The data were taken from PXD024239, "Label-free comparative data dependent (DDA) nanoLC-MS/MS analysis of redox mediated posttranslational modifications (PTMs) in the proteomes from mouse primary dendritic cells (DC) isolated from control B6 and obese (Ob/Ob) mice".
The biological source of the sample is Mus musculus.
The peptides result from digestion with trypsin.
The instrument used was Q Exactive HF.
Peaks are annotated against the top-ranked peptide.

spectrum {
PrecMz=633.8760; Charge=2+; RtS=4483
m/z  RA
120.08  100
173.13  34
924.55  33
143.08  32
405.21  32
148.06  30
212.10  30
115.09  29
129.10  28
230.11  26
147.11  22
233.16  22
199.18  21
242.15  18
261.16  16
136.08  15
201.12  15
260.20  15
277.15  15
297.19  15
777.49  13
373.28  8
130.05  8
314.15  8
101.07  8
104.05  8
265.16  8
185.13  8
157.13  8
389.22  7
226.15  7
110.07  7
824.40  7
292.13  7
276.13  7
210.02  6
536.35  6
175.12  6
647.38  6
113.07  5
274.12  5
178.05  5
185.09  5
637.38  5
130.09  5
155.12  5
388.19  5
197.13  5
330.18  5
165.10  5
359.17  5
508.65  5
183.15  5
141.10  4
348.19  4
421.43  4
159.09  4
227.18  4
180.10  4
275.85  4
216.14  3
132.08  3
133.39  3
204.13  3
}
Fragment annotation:
  101.07 Imm-Q
  115.09 a2
  120.08 Imm-F
  129.10 y1-H2O
  130.09 y1-NH3
  136.08 Imm-Y
  143.08 b2
  147.11 y1
  173.13 int SL-CO
  199.18 int LL-CO
  201.12 int SL
  212.10 b3-H2O
  227.18 int LL
  230.11 b3
  233.16 int LF-CO
  242.15 int LQ
  260.20 y2
  261.16 int LF
  277.15 int YL
  292.13 int QY
  330.18 int SLF-H2O
  348.19 int SLF
  373.28 y3
  389.22 int FLQ
  405.21 int LQY
  536.35 y4
  777.49 y6
  924.55 y7
Leading candidate: AASLFLQYLLK
Est. probability: 99%
Theoretical neutral mass: 1265.7384 Da; Precursor mass error: -0.7 ppm; Matched intensity: 71%; Bonds covered: 8 of 10; Protein match: Antiviral innate immune response receptor RIG-I (Rigi, Q6Q899); Protein's organism: Mus musculus; Order taken from the database: L6-Q7